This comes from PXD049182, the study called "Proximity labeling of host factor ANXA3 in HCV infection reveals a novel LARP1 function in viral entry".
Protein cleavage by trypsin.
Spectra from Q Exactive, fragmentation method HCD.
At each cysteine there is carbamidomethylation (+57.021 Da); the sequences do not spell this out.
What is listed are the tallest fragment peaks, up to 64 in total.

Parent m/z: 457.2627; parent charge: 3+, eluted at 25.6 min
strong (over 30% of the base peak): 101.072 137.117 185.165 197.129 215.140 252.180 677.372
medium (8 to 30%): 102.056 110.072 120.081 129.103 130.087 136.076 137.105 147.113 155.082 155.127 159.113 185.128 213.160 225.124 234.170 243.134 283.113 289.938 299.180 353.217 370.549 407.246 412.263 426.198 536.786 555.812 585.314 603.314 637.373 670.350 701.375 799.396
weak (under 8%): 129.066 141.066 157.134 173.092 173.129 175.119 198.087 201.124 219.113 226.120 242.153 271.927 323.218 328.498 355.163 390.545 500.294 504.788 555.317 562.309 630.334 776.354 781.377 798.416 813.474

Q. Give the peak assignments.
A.
- 155.127: y1
- 252.180: y2
- 323.218: y3
- 677.372: y6
- 813.474: y7
- 407.246: y7++
- 500.294: y9++
- 243.134: b2
- 137.117: y1-H2O
- 234.170: y2-H2O
- 562.309: y5-H2O
- 555.317: y10-H2O++
- 555.812: y10-NH3++
- 225.124: b2-H2O
- 102.056: a1
- 215.140: a2
- 355.163: int(PQE)
- 426.198: int(PQEA)
- 101.072: imm. Q

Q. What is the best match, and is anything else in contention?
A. ELQSVK[+8.0142]PQEAPK[+8.0142]
Est. probability: 0.99
Competing matches: -

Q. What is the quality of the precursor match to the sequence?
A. From the calculated m/z, 457.2601, an error of +5.8 ppm follows.

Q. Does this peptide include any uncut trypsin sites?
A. No missed cleavages.